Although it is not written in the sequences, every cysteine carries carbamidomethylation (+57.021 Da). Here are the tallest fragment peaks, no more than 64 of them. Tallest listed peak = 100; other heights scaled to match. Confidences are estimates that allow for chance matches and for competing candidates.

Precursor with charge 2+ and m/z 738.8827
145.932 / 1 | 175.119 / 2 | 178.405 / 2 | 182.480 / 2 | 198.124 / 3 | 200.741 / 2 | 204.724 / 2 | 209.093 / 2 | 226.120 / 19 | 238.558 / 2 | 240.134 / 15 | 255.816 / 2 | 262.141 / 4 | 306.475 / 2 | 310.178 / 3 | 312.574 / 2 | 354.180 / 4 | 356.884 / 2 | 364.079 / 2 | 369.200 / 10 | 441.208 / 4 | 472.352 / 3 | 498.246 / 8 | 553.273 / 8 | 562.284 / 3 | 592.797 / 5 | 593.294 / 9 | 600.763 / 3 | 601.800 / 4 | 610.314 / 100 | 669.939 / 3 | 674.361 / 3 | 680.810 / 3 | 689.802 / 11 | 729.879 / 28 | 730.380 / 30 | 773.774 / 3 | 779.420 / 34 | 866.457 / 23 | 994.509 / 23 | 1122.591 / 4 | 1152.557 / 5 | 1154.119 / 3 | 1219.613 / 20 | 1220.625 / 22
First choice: EKPQQSPAIEHGR (almost certain, 99%)
Elemental formula: C62H101N21O21 | Calculated mass: 1475.7481 Da | From protein: Myeloid leukemia factor 1 (MLF1, P58340) | Order not shown by the fragments: P3-Q4, P7-I9, H11-G12
Fragment ions: y1 175.119, y3 369.200, y4 498.246, y7 779.420, y8 866.457, y9 994.509, y11 1219.613, y11++ 610.314, y12++ 674.361, y10-NH3++ 553.273, y11-NH3++ 601.800, b2-H2O 240.134, prec-H2O++ 729.879, int PQ-CO 198.124, int PQ 226.120, int PQQ 354.180, int PQQS 441.208, prec-H2O++ 13C 730.380, y11 13C 1220.625

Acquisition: The sample under study is from Homo sapiens. Virotrap traps protein complexes inside HIV-1 GAG-based virus-like particles released from HEK293T cells, avoiding cell lysis. Particles were purified and analysed by LC-MS/MS for several GAG-bait fusions (A20 with and without TNF, FADD, MYD88, NEMO, RNF41, TANK) against 19 unrelated control experiments. Small-molecule targets were also trapped using a GAG-eDHFR bait with methotrexate-linked simvastatin, tamoxifen or reversine versus DMSO. Sample conditions: strain: HEK293T; material: virus-like particles; genotype: GAG-MYD88 bait. Proteins were subjected to digestion with trypsin. Fragmentation mode: HCD.